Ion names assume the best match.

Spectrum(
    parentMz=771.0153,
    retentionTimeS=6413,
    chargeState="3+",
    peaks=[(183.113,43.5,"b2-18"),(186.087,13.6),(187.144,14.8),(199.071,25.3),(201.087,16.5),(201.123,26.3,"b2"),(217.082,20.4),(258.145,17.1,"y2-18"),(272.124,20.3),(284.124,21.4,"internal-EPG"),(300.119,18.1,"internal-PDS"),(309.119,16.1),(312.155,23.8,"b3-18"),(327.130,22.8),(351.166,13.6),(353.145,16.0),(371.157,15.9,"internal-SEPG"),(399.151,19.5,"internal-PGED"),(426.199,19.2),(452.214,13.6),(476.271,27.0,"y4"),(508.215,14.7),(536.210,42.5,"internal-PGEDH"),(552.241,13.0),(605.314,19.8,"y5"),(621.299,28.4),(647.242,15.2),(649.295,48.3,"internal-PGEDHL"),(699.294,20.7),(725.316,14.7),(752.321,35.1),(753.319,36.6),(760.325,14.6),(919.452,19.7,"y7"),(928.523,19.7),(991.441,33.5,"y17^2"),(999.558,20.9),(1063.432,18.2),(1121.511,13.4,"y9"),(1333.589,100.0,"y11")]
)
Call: LSEPGEDHLPDSDWQESLEK 90%
Elemental formula: C99H147N25O39
Backbone bonds with an ion: 7 of 19
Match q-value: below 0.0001
Protein match: DUF177 domain-containing protein (CT2111, Q8KAP5)
Taxon: Chlorobaculum tepidum
Precursor neutral mass: 2310.024 Da
Residues the ladder does not order: L1-S2, P4-L9, P10-D11, S12-D13, W14-Q15, S17-K20

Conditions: The sample was prepared from Chlorobaculum tepidum TLS. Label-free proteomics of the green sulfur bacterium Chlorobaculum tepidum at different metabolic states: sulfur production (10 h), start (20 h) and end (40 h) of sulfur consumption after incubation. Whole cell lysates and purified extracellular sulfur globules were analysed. Conditions of this sample: material: whole cell lysate; time: 20 hours post incubation. Digestion of the proteins employed trypsin. For these spectra the fragmentation method was HCD.